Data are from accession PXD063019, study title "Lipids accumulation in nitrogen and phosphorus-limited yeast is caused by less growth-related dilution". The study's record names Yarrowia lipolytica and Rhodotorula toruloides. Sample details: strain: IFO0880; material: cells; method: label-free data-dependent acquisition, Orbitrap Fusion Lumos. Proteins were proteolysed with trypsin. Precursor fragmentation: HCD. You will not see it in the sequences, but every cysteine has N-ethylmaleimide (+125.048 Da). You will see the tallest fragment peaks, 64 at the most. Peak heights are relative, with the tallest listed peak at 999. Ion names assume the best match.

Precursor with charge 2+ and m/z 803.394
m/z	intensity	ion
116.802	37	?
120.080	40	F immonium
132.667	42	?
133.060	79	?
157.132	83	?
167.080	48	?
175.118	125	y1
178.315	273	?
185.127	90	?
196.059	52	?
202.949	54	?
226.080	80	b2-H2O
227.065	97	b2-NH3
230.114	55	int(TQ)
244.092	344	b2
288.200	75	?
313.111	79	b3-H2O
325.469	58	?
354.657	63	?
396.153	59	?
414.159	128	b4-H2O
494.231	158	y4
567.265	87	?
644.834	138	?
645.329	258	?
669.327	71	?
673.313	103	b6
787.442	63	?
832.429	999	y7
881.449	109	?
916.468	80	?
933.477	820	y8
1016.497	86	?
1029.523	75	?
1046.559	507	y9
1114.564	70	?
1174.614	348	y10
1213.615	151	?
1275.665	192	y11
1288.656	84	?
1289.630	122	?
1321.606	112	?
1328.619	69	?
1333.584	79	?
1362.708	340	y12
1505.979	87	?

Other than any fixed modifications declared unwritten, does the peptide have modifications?
No reportable modification.

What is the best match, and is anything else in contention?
{"DQSTQITPLQGFDR": "99%"}

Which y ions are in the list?
y1, y4, y7, y8, y9, y10, y11 and y12.

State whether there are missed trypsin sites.
Missed cleavages: none.